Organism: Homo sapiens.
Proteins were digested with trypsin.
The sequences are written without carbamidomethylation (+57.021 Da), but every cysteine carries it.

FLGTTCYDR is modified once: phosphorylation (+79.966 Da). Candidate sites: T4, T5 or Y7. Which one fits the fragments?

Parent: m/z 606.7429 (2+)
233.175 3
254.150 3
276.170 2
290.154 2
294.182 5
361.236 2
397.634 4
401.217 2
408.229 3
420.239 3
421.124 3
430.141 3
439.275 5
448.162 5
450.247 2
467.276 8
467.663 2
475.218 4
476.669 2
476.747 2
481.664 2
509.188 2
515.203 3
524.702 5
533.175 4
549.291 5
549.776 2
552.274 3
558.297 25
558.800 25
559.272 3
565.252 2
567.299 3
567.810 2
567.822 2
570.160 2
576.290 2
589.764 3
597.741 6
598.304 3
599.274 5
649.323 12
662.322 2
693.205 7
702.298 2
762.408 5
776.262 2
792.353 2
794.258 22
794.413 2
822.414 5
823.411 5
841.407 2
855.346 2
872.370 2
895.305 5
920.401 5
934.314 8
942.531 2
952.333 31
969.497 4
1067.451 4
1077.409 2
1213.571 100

The peptide is FLGTTCY[Phospho]DR; the site is Y7. What is seen for y3 at 533.175 and y4 at 693.205 fits Y7 and does not fit T5. The ion evidence from y3 at 533.175, y4 at 693.205 and y5 at 794.258 matches a modified Y7 and not a modification on T4.

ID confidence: secure
Identified fragments: 533.175 = y3; 693.205 = y4; 794.258 = y5; 397.634 = y5²⁺; 895.305 = y6; 448.162 = y6²⁺; 952.333 = y7; 476.669 = y7²⁺; 776.262 = y5-H2O; 934.314 = y7-H2O; 467.663 = y7-H2O²⁺; 524.702 = y8-NH3²⁺; 401.217 = b4-H2O; 597.741 = p-H2O²⁺